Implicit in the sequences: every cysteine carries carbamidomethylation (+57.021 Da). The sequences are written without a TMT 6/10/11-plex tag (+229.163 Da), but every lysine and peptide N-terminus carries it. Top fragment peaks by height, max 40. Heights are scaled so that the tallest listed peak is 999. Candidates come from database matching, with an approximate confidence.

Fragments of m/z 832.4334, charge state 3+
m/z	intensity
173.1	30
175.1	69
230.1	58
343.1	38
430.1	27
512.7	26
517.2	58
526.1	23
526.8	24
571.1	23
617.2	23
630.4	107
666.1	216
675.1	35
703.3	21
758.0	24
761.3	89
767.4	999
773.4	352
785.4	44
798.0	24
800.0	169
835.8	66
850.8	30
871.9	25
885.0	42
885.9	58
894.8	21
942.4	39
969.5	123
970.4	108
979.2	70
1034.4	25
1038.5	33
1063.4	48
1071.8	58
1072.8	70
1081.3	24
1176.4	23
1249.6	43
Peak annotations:
  175.1 y1 +R
  785.4 y7
  969.5 y9 +PS
  1249.6 y11 +IS(+79.97)
  343.1 b1 +I
  517.2 b3 +SS
  630.4 b4 +L
  767.4 y7-H2O
  1038.5 y10-H3PO4
  526.8 b8-H3PO4++
  800.0 p-H3PO4+++
Leading candidate: ISSLPVS(+79.97)RPIS(+79.97)PSPSAILER
Match probability: 0.75
Also possible: ISSLPVS(+79.97)RPISPS(+79.97)PSAILER (0.15)
Protein match: Sickle tail protein homolog (KIAA1217, Q5T5P2)
Precursor neutral mass: 2494.278 Da

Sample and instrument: This one is from Homo sapiens. Experimental condition: material: liver biopsy; clinical group: chronic hepatitis C virus infection; treatment: before and after direct-acting antiviral therapy mixed in TMT plex. For these measurements the instrument was Orbitrap Fusion. MS2 resolution: low (0.5 m/z tolerance).